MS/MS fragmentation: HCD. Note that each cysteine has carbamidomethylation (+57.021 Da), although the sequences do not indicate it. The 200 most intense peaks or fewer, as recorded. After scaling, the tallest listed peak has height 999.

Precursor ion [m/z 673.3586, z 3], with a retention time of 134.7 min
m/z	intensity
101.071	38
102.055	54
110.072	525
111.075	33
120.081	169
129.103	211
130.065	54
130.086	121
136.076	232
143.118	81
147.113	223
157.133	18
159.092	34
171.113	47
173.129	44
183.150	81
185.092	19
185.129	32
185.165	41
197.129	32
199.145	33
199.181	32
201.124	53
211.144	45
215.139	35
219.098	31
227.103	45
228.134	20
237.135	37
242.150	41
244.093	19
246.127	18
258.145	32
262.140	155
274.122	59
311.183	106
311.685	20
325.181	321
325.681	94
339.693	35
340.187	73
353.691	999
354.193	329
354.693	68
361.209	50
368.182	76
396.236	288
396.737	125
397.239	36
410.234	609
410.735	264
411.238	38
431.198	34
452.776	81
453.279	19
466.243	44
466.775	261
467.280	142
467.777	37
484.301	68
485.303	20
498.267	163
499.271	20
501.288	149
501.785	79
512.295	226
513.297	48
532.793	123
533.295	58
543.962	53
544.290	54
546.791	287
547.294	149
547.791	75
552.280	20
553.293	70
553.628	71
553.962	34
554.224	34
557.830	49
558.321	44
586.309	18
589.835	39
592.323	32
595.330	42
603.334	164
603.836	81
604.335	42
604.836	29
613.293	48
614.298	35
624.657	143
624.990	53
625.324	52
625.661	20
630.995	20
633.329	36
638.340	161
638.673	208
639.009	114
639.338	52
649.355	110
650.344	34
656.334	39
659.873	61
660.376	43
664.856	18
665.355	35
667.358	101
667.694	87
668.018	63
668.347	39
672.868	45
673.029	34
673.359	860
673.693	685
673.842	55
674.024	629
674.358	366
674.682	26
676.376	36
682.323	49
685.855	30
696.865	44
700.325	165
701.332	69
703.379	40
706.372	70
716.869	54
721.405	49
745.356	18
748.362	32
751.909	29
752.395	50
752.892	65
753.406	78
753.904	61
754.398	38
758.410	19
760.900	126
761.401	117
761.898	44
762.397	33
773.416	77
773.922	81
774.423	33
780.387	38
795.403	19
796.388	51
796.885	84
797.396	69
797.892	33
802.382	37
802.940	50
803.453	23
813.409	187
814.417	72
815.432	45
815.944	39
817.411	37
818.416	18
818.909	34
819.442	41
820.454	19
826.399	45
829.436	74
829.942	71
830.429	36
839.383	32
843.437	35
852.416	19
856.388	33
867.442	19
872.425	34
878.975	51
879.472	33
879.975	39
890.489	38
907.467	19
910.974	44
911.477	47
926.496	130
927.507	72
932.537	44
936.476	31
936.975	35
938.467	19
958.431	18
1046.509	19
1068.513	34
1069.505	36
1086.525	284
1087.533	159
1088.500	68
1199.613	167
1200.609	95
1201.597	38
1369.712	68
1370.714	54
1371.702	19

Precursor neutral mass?
M = (m/z − 1.00728) × 3 = 2017.054 Da.

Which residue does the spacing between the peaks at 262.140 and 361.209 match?
They sit 99.069 apart, and that matches valine (V) (residue mass 99.068).

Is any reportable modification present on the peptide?
No, none.

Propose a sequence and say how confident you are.
RGVAGAHGLLCLLSDHVDK, near certain

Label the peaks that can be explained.
Imm-H at 110.072, Imm-H isotope at 111.075, y1-H2O at 129.103, y1-NH3 at 130.086, int(VA-CO) at 143.118, y1 at 147.113, int(VA) at 171.113, int(LS-CO) at 173.129, int(LS) at 201.124, int(GVA) at 228.134, int(HV) at 237.135, int(LC-CO) at 246.127, y2 at 262.140, int(LC) at 274.122, b7²⁺ at 325.181, b7²⁺ isotope at 325.681, b8²⁺ at 353.691, b8²⁺ isotope at 354.193, b8²⁺ 2nd isotope at 354.693, y3 at 361.209, b9²⁺ at 410.234, b9²⁺ isotope at 410.735, b9²⁺ 2nd isotope at 411.238, b10²⁺ at 466.775, b10²⁺ isotope at 467.280, b10²⁺ 2nd isotope at 467.777, a6 at 484.301, a6 isotope at 485.303, y4 at 498.267, y4 isotope at 499.271, b6 at 512.295, b6 isotope at 513.297, b11²⁺ at 546.791, b11²⁺ isotope at 547.294, b11²⁺ 2nd isotope at 547.791, b12²⁺ at 603.334, b12²⁺ isotope at 603.836, b12²⁺ 2nd isotope at 604.335, b12²⁺ 3rd isotope at 604.836, y5 at 613.293, y5 isotope at 614.298, b7 at 649.355, b13²⁺ at 659.873, b13²⁺ isotope at 660.376, precursor-H2O³⁺ at 667.358, precursor-H2O³⁺ isotope at 667.694, precursor³⁺ at 673.359, precursor³⁺ isotope at 673.693, precursor³⁺ 2nd isotope at 674.024, precursor³⁺ 3rd isotope at 674.358, y6-H2O at 682.323, y6 at 700.325, y6 isotope at 701.332, b8 at 706.372, b15-NH3²⁺ at 752.395, b15-NH3²⁺ isotope at 752.892, b15²⁺ at 760.900, b15²⁺ isotope at 761.401, b15²⁺ 2nd isotope at 761.898, b15²⁺ 3rd isotope at 762.397, y7-H2O at 795.403, y7-NH3 at 796.388, y7 at 813.409, y7 isotope at 814.417, b16²⁺ at 829.436, b16²⁺ isotope at 829.942, b17²⁺ at 878.975, b17²⁺ isotope at 879.472, b17²⁺ 2nd isotope at 879.975, y8 at 926.496, y8 isotope at 927.507, b10 at 932.537, b18²⁺ at 936.476, b18²⁺ isotope at 936.975, y9-H2O at 1068.513, y9-NH3 at 1069.505, y9 at 1086.525, y9 isotope at 1087.533, y10 at 1199.613, y10 isotope at 1200.609, y12 at 1369.712, y12 isotope at 1370.714

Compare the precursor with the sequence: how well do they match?
The calculated m/z comes out at 673.3582, for an error of +0.6 ppm.

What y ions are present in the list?
y1, y2, y3, y4, y5, y6, y7, y8, y9, y10 and y12.

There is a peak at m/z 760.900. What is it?
The signal at m/z 760.900 is annotated b15²⁺: the first 15 residues (RGVAGAHGLLCLLSD), charge 2+.